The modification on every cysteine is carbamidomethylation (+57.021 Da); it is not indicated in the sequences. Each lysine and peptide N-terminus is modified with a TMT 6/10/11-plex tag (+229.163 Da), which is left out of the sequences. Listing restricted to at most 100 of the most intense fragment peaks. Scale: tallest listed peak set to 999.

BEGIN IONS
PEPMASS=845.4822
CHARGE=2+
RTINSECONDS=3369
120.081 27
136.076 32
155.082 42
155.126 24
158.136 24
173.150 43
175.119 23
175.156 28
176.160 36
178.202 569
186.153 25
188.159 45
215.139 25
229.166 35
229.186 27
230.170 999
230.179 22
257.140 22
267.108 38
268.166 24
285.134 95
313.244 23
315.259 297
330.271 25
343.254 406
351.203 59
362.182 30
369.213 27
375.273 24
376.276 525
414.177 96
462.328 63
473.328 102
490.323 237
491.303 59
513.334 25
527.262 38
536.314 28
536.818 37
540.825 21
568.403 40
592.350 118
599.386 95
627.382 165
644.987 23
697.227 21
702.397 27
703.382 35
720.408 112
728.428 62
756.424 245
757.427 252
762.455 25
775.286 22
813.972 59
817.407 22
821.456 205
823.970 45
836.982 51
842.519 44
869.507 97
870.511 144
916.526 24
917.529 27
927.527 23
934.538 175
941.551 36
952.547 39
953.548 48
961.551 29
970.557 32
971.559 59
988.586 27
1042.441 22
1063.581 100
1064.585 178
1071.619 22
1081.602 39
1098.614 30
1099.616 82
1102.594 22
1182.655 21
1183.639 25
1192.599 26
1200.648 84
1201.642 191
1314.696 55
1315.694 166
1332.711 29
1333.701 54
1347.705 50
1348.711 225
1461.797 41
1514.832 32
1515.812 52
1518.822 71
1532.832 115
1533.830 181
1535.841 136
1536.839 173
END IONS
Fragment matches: [(230.170, "cleaved tag"), (376.276, "y1"), (343.254, "b1"), (315.259, "a1"), (756.424, "b4"), (490.323, "b2"), (821.456, "y5"), (934.538, "y6"), (627.382, "b3"), (592.350, "y3"), (720.408, "y4"), (1063.581, "y7"), (869.507, "b5"), (414.177, "FHE internal"), (599.386, "a3"), (1200.648, "y8"), (462.328, "a2"), (728.428, "a4"), (491.303, "y2"), (1314.696, "b9"), (1347.705, "y9"), (952.547, "b6-H2O"), (527.262, "FHEL internal"), (703.382, "y4-NH3"), (970.557, "b6"), (1098.614, "b7"), (702.397, "y4-H2O"), (120.081, "imm F"), (917.529, "y6-H2O M+1"), (916.526, "y6-H2O")]
Ranking: {"IFHELTQTDK": "99%"}
PTMs: only the fixed ones | Molecular formula: C71[13C]8H126N16[15N]2O22 | Explained intensity: 50% | Bonds covered: 9 of 9 | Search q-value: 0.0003 | Protein: C-1-tetrahydrofolate synthase, cytoplasmic (Mthfd1, Q922D8) | Protein positions: 464-473 | Order taken from the database: none

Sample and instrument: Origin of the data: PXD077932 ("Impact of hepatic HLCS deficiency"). The analysed material came from Mus musculus. Peptides were produced with trypsin as the protease. Fragmentation by HCD; spectra measured on Orbitrap Fusion Lumos.